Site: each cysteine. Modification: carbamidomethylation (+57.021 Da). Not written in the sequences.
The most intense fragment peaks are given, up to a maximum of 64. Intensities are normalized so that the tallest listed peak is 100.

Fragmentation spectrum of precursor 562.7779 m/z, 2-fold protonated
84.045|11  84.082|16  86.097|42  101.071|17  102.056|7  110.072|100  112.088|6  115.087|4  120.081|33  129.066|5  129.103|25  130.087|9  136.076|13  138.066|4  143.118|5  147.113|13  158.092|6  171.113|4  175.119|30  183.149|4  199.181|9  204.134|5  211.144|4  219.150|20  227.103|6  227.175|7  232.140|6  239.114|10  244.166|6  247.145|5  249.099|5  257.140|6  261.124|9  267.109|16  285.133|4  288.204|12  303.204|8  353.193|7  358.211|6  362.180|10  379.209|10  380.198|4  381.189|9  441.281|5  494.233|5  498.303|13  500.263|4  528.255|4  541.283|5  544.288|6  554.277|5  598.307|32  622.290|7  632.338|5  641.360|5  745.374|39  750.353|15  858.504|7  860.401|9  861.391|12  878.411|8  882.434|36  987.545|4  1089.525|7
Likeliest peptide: VFQQQDFGR (prob. 0.99)
Formula: C50H73N15O15
Monoisotopic mass: 1123.5411 Da
Error: +0.2 ppm
Intensity explained: 27%
Bond coverage: 7 of 8
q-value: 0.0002
Source protein: Inner membrane ABC transporter permease protein YcjP (ycjP2, A0ABY3Z5X6)
Precursor neutral mass: 1123.541 Da
Residues whose order the peaks leave open: V1-F2
Annotation:
84.045|11[imm Q-NH3]  84.082|16[?]  86.097|42[?]  101.071|17[imm Q]  102.056|7[?]  110.072|100[?]  112.088|6[imm R-NH3]  115.087|4[?]  120.081|33[imm F]  129.066|5[?]  129.103|25[?]  130.087|9[?]  136.076|13[?]  138.066|4[?]  143.118|5[?]  147.113|13[?]  158.092|6[y_1-NH3]  171.113|4[?]  175.119|30[y_1]  183.149|4[?]  199.181|9[?]  204.134|5[?]  211.144|4[?]  219.150|20[a_2]  227.103|6[?]  227.175|7[?]  232.140|6[y_2]  239.114|10[?]  244.166|6[?]  247.145|5[b_2]  249.099|5[?]  257.140|6[?]  261.124|9[?]  267.109|16[?]  285.133|4[?]  288.204|12[?]  303.204|8[?]  353.193|7[?]  358.211|6[?]  362.180|10[y_3-NH3]  379.209|10[y_3]  380.198|4[?]  381.189|9[?]  441.281|5[?]  494.233|5[y_4]  498.303|13[?]  500.263|4[?]  528.255|4[?]  541.283|5[?]  544.288|6[?]  554.277|5[?]  598.307|32[?]  622.290|7[y_5]  632.338|5[?]  641.360|5[?]  745.374|39[?]  750.353|15[y_6]  858.504|7[?]  860.401|9[y_7-H2O]  861.391|12[y_7-NH3]  878.411|8[y_7]  882.434|36[?]  987.545|4[?]  1089.525|7[?]

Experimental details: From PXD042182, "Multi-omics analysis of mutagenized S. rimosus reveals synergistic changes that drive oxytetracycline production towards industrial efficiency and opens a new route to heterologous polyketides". Species: Streptomyces rimosus subsp. rimosus. Digestion protease: trypsin. Data acquired on Q Exactive HF. These are deconvoluted peaks, so an ion of higher charge, the precursor included, can appear at its 1+ m/z.